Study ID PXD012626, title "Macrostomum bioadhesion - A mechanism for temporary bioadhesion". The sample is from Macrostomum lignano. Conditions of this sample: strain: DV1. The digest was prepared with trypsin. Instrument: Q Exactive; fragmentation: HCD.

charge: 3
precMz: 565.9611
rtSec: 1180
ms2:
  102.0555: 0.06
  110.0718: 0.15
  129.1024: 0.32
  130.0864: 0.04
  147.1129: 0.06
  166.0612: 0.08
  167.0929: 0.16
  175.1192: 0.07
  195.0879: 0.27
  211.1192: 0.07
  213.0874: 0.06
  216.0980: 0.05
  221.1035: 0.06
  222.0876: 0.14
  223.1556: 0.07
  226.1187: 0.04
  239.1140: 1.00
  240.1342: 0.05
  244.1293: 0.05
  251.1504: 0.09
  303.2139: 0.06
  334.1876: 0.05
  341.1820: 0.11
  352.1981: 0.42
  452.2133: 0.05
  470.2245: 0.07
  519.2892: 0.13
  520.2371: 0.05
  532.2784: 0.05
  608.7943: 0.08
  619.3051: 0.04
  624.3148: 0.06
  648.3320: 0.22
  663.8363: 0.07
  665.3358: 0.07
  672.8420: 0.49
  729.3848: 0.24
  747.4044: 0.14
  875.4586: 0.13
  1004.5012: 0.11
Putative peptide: THLPDKEQVESERK
Probability correct: 99%
Modifications: none; Monoisotopic mass: 1694.8588 Da; Precursor mass error: +1.6 ppm; Intensity explained: 79%; Bond coverage: 11 of 13; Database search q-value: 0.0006; Protein match: Thymosin beta (BOX15_Mlig018236g1, A0A267EH22); Precursor neutral mass: 1694.861 Da; Residues whose order the peaks leave open: D5-K6, S11-E12
Peak annotations:
ion	m/z
y1	147.1129
y2	303.2139
y4	519.2892
y5	648.3320
y6	747.4044
y7	875.4586
y8	1004.5012
y10^2+	624.3148
y11^2+	672.8420
y12^2+	729.3848
y13^3+	532.2784
b2	239.1140
b3	352.1981
y1-H2O	129.1024
y1-NH3	130.0864
y11-H2O^2+	663.8363
b2-H2O	221.1035
b3-H2O	334.1876
a2	211.1192
PD internal	213.0874
HL-CO internal	223.1556
DK internal	244.1293
HL internal	251.1504
PDK internal	341.1820
PDKE internal	470.2245
Imm-E	102.0555
Imm-H	110.0718